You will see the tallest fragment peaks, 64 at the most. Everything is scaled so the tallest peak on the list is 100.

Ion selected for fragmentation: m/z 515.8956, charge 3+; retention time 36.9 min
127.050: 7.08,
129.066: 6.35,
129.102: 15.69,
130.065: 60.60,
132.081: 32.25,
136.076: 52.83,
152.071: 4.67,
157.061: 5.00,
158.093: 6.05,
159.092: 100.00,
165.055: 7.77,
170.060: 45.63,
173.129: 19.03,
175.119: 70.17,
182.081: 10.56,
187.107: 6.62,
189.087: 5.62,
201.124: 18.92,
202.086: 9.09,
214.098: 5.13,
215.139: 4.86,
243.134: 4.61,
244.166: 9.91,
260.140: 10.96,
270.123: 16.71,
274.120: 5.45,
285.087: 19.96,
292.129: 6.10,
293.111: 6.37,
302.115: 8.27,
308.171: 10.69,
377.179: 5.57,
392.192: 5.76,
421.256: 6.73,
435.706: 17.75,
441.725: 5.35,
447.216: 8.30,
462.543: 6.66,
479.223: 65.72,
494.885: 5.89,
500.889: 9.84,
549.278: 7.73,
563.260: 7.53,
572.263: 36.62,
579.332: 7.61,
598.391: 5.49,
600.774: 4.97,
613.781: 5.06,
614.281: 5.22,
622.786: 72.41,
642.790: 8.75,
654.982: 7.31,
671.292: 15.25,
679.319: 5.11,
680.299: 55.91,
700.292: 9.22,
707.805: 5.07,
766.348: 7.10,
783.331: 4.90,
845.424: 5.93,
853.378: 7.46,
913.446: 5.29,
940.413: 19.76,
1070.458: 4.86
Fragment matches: Y immonium (136.08), y1-NH3 (158.09), W immonium (159.09), y1 (175.12), a2 (274.12), b2-NH3 (285.09), b2 (302.12), y3 (377.18), y6 2+ (392.19), y7 2+ (435.71), y8 2+ (479.22), y9-H2O 2+ (563.26), y9 2+ (572.26), y10-H2O 2+ (613.78), y10-H2O 2+ M+1 (614.28), y10 2+ (622.79), y11-H2O 2+ (671.29), y5-NH3 (679.32), y11 2+ (680.30), y6-NH3 (766.35), y7-NH3 (853.38), y8-NH3 (940.41)
Assignment: WN(deam)TWSSSYRSDR
Est. probability: 99%
Also possible: none close
Calculated mass: 1544.6644 Da
Precursor mass error: +0.4 ppm
Share of listed intensity explained: 57%
Bond coverage: 8 of 11
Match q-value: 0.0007
Protein: Beta-crystallin B1 (CRYBB1, P53674)
Location: 124-135

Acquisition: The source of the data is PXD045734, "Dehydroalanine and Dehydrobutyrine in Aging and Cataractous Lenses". The biological material was derived from Homo sapiens. Digestion protease: trypsin. Setup: Q Exactive, HCD.